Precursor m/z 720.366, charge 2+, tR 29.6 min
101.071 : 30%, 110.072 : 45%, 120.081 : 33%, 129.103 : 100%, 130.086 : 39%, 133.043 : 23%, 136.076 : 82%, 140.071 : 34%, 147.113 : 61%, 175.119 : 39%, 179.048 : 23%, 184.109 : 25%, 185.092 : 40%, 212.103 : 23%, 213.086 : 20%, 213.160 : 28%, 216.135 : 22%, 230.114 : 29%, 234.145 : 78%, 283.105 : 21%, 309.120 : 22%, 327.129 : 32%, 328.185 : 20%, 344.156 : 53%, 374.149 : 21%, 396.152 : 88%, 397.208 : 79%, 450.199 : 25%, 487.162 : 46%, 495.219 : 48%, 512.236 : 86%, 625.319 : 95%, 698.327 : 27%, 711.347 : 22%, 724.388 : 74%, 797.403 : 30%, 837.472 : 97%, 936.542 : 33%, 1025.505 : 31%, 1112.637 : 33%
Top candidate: QTNC(cam)VLVIDYSK (very strong)
Molecular formula: C62H102N16O21S | Cleavages seen: 10 of 11 | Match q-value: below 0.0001 | Organism: Echinococcus multilocularis | Neutral mass: 1438.717 Da | Order not fixed by the main ion series: Q1-T2
Peak identities: y1 +K (147.113) | y2 +S (234.145) | y3 +Y (397.208) | y4 +D (512.236) | y5 +I (625.319) | y6 +V (724.388) | y7 +L (837.472) | y8 +V (936.542) | b2 +QT (230.114) | b3 +N (344.156) | y1-H2O (129.103) | y1-NH3 (130.086) | y2-H2O (216.135) | b2-H2O (212.103) | b2-NH3 (213.086) | b3-NH3 (327.129) | b4-NH3 (487.162) | b6-H2O (698.327) | b7-H2O (797.403) | b9-H2O (1025.505) | a1 (101.071) | int VL (213.160) | int VID (328.185) | int NC(cam)V (374.149) | imm(C(cam)) (133.043) | imm(Y) (136.076)

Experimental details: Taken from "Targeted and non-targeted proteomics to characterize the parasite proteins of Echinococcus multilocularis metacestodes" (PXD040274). Material from Echinococcus multilocularis was analysed. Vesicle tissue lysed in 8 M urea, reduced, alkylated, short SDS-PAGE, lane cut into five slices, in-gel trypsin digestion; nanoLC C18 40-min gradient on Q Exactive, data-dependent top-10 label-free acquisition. Recorded for this sample: material: metacestode vesicle tissue; method: nanoLC C18, Q Exactive, data-dependent label-free. The sample was digested using trypsin. The fragmentation method was HCD.